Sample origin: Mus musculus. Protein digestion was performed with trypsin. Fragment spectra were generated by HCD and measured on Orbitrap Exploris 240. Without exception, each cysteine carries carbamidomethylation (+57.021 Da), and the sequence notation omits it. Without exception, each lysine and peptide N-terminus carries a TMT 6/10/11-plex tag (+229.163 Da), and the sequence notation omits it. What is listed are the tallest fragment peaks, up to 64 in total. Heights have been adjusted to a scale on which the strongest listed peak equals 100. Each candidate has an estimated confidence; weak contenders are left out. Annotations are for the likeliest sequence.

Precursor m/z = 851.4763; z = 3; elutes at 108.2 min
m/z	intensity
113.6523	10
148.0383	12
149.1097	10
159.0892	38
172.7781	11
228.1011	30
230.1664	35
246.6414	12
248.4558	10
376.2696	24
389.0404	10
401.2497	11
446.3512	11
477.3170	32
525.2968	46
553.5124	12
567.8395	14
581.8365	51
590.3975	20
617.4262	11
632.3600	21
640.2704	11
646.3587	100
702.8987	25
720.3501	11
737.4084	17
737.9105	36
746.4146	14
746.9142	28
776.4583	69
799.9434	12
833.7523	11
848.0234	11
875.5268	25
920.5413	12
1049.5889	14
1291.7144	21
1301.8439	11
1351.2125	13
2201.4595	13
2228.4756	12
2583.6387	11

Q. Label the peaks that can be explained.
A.
y1: 376.27
y2: 477.32
y3: 590.40
y5: 776.46
y6: 875.53
b4: 920.54
b5: 1049.59
b5^2+: 525.30
b6^2+: 581.84
b7: 1291.71
b7^2+: 646.36
b8^2+: 702.90
b9^2+: 746.41
b9-H2O^2+: 737.41
imm(W): 159.09
tag ion: 230.17

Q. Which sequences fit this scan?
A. DKAFELELSWVGELTK, probability 99%

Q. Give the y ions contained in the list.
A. y1, y2, y3, y5 and y6.

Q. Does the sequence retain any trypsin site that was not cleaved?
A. Uncut after K2; total 1.

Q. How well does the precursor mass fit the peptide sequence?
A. That is an error of -17.1 ppm, since the calculated m/z is 851.4908.